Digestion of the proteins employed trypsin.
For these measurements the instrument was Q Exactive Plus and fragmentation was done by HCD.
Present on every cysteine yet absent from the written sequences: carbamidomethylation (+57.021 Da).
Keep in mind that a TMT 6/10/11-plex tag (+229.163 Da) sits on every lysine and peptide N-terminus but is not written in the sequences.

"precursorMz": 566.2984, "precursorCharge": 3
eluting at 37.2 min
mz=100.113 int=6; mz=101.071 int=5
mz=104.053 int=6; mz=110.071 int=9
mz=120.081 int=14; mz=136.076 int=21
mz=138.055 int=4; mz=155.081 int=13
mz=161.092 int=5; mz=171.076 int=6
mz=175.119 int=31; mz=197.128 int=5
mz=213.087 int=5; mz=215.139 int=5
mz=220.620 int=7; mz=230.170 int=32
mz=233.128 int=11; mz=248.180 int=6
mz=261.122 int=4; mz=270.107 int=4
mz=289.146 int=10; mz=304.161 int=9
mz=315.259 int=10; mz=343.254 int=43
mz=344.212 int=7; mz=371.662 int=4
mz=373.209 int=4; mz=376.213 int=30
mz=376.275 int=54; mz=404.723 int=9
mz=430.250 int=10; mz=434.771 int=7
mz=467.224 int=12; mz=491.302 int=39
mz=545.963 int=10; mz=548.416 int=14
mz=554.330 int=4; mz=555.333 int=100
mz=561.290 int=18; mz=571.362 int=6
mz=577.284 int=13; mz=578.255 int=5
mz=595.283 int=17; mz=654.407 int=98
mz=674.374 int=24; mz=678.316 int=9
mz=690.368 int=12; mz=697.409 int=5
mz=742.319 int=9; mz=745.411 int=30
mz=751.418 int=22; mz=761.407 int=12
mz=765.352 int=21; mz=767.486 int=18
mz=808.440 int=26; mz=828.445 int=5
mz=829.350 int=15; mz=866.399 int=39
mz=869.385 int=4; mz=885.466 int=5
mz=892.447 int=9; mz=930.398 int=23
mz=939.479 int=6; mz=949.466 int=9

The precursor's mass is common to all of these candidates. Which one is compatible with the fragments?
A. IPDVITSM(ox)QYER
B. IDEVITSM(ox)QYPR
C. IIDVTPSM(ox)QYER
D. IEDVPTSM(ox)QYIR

A

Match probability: 0.99
Marked peaks:
101.07  imm Q
104.05  imm M
136.08  imm Y
175.12  y1
197.13  internal IT-H2O
213.09  internal PD
215.14  internal IT
230.17  whole tag
304.16  y2
315.26  a1
343.25  b1
371.66  y5 2+
467.22  y3
555.33  b3
578.26  y4-NH3
595.28  y4
654.41  b4
678.32  y5-CH4SO
742.32  y5
765.35  y6-CH4SO
767.49  b5
829.35  y6
866.40  y7-CH4SO
930.40  y7